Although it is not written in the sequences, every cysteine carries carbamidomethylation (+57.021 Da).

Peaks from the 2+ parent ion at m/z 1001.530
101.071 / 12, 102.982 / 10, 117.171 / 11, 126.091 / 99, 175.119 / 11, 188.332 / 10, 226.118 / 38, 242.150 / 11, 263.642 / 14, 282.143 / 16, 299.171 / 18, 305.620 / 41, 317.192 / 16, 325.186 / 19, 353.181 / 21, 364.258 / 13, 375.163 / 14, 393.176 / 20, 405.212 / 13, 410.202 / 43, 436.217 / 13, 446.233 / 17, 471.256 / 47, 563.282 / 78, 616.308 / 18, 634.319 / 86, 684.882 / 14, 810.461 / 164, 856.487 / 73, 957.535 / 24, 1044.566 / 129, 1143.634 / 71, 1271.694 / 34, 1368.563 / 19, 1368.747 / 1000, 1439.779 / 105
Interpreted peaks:
ion	m/z
y1	175.119
y3	317.192
y4	446.233
y8	856.487
y9	957.535
y10	1044.566
y11	1143.634
y12	1271.694
y13	1368.747
y13^2	684.882
y14	1439.779
b3	393.176
b4	563.282
b5	634.319
b3-H2O	375.163
b5-H2O	616.308
internal PQ	226.118
internal K[Acetyl]A	242.150
internal QK[Acetyl]	299.171
internal PQV	325.186
internal TQK[Acetyl]A	471.256
Q immonium	101.071
K(ac)-NH3 immonium	126.091
Ranking:
1) YTQK[Acetyl]APQVSTPTLVEAAR	high
Modified residues: acetylation on K4 | Molecular formula: C88H144N24O29 | Theoretical neutral mass: 2001.0531 Da | Explained intensity: 83% | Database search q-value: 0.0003 | Measured neutral mass: 2001.045 Da | Residues the ladder does not order: Y1-Q3, P11-V14

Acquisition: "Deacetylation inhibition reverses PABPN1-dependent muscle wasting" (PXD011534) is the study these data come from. Species of origin: Mus musculus. Digestion protease: trypsin. Instrument for these spectra: Q Exactive.